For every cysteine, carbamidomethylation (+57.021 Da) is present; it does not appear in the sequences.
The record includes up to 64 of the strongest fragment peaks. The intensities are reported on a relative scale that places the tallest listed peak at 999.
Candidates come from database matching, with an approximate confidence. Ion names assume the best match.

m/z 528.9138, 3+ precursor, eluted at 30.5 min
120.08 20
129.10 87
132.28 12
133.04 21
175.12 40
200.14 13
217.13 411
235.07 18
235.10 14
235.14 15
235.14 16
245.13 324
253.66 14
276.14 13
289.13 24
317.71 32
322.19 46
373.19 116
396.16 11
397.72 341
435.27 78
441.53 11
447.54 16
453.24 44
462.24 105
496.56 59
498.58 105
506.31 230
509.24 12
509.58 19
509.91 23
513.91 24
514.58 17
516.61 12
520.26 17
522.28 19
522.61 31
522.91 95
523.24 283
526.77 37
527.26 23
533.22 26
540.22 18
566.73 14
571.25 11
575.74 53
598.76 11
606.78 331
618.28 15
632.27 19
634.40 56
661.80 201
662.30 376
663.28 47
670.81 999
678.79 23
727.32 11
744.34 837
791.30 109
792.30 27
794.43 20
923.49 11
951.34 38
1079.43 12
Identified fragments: 175.12 y1, 322.19 y2, 435.27 y3, 506.31 y4, 253.66 y4^2+, 634.40 y5, 317.71 y5^2+, 794.43 y6, 397.72 y6^2+, 923.49 y7, 462.24 y7^2+, 526.77 y8^2+, 606.78 y9^2+, 670.81 y10^2+, 447.54 y10^3+, 744.34 y11^2+, 496.56 y11^3+, 245.13 b2, 373.19 b3, 533.22 b4, 791.30 b6, 951.34 b7, 1079.43 b8, 540.22 b8^2+, 575.74 b9^2+, 632.27 b10^2+, 453.24 y7-H2O^2+, 661.80 y10-H2O^2+, 662.30 y10-NH3^2+, 566.73 b9-H2O^2+, 217.13 a2, 522.91 precursor-H2O^3+, 523.24 precursor-NH3^3+, 200.14 int(KA), 276.14 int(FQ), 289.13 int(CK), 120.08 F immonium, 133.04 C(cam) immonium
Interpretation: PFQCEECKALFR
P(correct): 99%
Mods: only the fixed ones; Elemental formula: C69H105N19O20S2; Calculated mass: 1583.7225 Da; Precursor mass error: -1.8 ppm; Bond coverage: 11 of 11; Measured neutral mass: 1583.720 Da; Order taken from the database: none

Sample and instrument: Recorded for this sample: run type: standard. The fragments were produced by HCD. The sample consists of synthetic peptides.